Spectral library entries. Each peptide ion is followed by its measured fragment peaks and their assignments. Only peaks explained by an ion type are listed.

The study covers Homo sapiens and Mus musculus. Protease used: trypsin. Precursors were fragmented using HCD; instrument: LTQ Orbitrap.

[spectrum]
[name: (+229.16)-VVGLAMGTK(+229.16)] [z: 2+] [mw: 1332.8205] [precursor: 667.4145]
peak, M/Z, Relative [%], Ion
1, 1005.596, 22, y8+
2, 906.527, 22, y7+
3, 800.490, 8, b6+
4, 736.422, 19, y5+
5, 669.449, 22, b5+
6, 665.385, 20, y4+
7, 598.412, 19, b4+
8, 570.418, 9, a4+
9, 534.345, 20, y3+
10, 485.328, 24, b3+
11, 477.323, 8, y2+
12, 428.307, 18, b2+
13, 376.276, 31, y1+
14, 329.238, 41, b1+
15, 301.243, 29, a1+
16, 230.170, 100, tag ion
Reliability: 0.99

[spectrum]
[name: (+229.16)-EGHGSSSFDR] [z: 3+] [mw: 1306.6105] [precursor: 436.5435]
peak, M/Z, Relative [%], Ion
1, 755.331, 22, y7+
2, 737.321, 6, y7-H2O+
3, 698.310, 11, y6+
4, 611.278, 16, y5+
5, 553.294, 23, b3+
6, 525.299, 15, a3+
7, 524.246, 16, y4+
8, 420.188, 8, y3-NH3+
9, 416.235, 100, b2+
10, 388.240, 16, a2+
11, 359.213, 45, b1+
12, 331.218, 15, a1+
13, 305.661, 13, b4++
14, 277.150, 53, b3++
15, 273.119, 14, y2-NH3+
16, 230.170, 39, tag ion
17, 175.119, 88, y1+
18, 158.092, 18, y1-NH3+
19, 120.081, 16, imm F
20, 110.071, 84, imm H
Reliability: 0.99

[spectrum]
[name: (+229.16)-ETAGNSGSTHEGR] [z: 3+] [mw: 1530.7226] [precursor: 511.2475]
peak, M/Z, Relative [%], Ion
1, 933.447, 7, b8+
2, 846.415, 11, b7+
3, 830.375, 22, y8+
4, 829.389, 9, b7-NH3+
5, 789.394, 8, b6+
6, 743.343, 40, y7+
7, 702.362, 56, b5+
8, 686.321, 30, y6+
9, 674.367, 17, a5+
10, 599.289, 34, y5+
11, 588.319, 100, b4+
12, 531.298, 57, b3+
13, 513.287, 8, b3-H2O+
14, 503.303, 13, a3+
15, 498.242, 59, y4+
16, 460.261, 51, b2+
17, 442.250, 11, b2-H2O+
18, 432.266, 7, a2+
19, 361.183, 55, y3+
20, 359.213, 24, b1+
21, 331.218, 8, a1+
22, 326.146, 8, int(STH)
23, 300.148, 14, y5++
24, 267.109, 13, int(HE)
25, 249.624, 42, y4++
26, 239.114, 13, int(TH)
27, 232.140, 52, y2+
28, 230.170, 14, tag ion
29, 175.119, 32, y1+
30, 172.072, 8, int(GN)
31, 158.092, 10, y1-NH3+
32, 110.071, 30, imm H
Reliability: 0.99